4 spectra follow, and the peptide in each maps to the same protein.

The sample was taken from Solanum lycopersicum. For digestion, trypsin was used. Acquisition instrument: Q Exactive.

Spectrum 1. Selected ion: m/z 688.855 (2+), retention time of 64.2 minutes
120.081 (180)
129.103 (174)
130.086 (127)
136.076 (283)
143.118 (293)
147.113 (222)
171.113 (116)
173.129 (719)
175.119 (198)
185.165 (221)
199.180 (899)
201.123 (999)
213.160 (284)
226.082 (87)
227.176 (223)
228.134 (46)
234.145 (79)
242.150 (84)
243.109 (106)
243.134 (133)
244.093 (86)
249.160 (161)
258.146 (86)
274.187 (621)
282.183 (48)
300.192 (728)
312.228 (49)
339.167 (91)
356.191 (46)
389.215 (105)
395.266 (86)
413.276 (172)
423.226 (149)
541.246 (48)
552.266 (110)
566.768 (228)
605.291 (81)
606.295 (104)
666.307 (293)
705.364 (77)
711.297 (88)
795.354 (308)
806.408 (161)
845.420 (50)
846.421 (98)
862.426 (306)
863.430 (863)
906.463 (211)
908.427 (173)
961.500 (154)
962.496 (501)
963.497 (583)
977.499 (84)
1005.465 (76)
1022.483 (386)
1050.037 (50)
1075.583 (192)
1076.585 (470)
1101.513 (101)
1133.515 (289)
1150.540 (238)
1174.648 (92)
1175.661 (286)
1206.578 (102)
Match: LIQNLENEFEK
Probability: 0.99
Peak assignments:
120.08	imm. F
129.10	y1-H2O
130.09	y1-NH3
147.11	y1
199.18	a2
227.18	b2
258.15	y2-H2O
356.19	int IQN
423.23	y3
552.27	y4
566.77	y9-H2O++
666.31	y5
795.35	y6
908.43	y7
1005.47	y8-NH3
1022.48	y8
1133.52	y9-NH3
1150.54	y9
Likely also present: TVVLVGTVTDDVR/2 at m/z 687.38, with y1 175.12, b2 201.12, y2 274.19, b3 300.19, y3 389.22, b4 413.28, y5 605.29, y8 862.43, y9 961.50

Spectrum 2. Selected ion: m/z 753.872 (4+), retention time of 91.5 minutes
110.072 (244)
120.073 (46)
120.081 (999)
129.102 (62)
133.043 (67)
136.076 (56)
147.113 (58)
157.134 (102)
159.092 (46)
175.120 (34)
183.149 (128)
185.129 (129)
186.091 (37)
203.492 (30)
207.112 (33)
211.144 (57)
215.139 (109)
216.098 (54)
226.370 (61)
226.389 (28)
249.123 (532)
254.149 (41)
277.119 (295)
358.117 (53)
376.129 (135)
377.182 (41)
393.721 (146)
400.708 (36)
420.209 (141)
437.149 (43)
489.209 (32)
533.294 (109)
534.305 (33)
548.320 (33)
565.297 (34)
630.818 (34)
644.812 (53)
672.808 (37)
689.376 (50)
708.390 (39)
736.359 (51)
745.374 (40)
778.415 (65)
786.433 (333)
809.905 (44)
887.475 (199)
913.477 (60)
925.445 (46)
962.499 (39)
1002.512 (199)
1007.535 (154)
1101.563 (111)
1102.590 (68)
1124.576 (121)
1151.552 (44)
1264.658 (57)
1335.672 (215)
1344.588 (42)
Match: FEC[Carbamidomethyl]SQLPHSLLDHISFVDTPGVLSGEK
Probability: 0.99
Peak assignments:
110.07	imm. H
120.08	imm. F
129.10	y1-H2O
133.04	imm. C(cam)
147.11	y1
183.15	int LP-CO
211.14	int LP
216.10	int SQ
249.12	a2
254.15	int PGV
277.12	b2
358.12	int C[Carbamidomethyl]SQ-H2O
376.13	int C[Carbamidomethyl]SQ
393.72	y8++
420.21	y4
437.15	b3
489.21	int C[Carbamidomethyl]SQL
533.29	y5
548.32	int PHSLL
689.38	y7
786.43	y8
887.48	y9
1002.51	y10
1007.54	y19++
1101.56	y11
1124.58	y21++
1335.67	y13

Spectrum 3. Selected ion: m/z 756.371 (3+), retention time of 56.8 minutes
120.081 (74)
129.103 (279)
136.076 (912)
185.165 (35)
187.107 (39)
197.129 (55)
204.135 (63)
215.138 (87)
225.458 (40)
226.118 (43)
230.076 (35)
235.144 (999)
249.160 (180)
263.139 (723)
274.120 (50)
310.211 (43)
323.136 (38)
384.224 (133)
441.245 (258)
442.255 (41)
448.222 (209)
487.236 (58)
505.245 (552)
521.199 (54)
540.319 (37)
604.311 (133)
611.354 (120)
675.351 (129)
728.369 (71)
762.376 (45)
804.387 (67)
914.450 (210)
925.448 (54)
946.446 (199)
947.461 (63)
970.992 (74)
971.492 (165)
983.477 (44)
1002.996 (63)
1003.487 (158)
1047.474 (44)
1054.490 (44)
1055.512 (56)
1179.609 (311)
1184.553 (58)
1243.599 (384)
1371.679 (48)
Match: VYIGSFNDKPVNEEAVGPM[Oxidation]GK
Probability: 0.99
Peak assignments:
120.08	imm. F
129.10	y1-H2O
136.08	imm. Y
187.11	y2-NH3
197.13	int PV
204.14	y2
230.08	int ND
235.14	a2
263.14	b2
384.22	y4-CH4SO
441.25	y5-CH4SO
448.22	y4
505.25	y5
604.31	y6
611.35	y7-CH4SO
675.35	y7
804.39	y8
914.45	y18-CH4SO++
946.45	y18++
970.99	y19-CH4SO++
971.49	y19-CH4SO++ 13C
983.48	y10-CH4SO
1003.00	y19++
1047.47	y10
1243.60	y12
1371.68	y13

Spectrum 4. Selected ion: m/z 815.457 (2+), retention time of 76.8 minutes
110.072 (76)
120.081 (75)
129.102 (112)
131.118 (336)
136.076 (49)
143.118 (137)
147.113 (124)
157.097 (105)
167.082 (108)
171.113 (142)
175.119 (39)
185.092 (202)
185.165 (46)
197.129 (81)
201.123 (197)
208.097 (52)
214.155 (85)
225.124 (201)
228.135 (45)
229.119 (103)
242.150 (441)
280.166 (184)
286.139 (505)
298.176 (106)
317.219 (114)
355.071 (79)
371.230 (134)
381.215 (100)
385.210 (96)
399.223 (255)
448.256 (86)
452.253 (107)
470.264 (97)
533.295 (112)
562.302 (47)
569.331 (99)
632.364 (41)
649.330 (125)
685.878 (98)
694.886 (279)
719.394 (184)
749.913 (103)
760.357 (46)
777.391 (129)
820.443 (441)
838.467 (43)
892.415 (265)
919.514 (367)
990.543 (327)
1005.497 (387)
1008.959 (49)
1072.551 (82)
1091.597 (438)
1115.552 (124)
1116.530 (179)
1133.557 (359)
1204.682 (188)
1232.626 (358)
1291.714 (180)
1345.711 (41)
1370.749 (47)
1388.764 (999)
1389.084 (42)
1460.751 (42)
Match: IQPSLTAVTSVTDGLK
Probability: 0.99
Peak assignments:
129.10	y1-H2O
143.12	int AV-CO
147.11	y1
157.10	int PS-CO
167.08	int PS-H2O
171.11	int AV
185.09	int PS
201.12	int SL
214.16	a2
225.12	b2-NH3
242.15	b2
280.17	int PSL-H2O
286.14	int DGL
298.18	int PSL
317.22	y3
399.22	int PSLT
470.26	int PSLTA
533.30	y5
569.33	int PSLTAV
632.36	y6
685.88	y14-H2O++
694.89	y14++
719.39	y7
749.91	y15-H2O++
820.44	y8
919.51	y9
990.54	y10
1091.60	y11
1204.68	y12
1291.71	y13
1370.75	y14-H2O
1388.76	y14

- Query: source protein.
  EH domain-containing protein 1-like (A0A3Q7JJG3).

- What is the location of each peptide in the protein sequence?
  IQPSLTAVTSVTDGLK (152-167), FECSQLPHSLLDHISFVDTPGVLSGEK (277-303), VYIGSFNDKPVNEEAVGPMGK (393-413), LIQNLENEFEK (476-486).

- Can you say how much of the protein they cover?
  The peptides cover 75 of the 547 residues, i.e. 14%.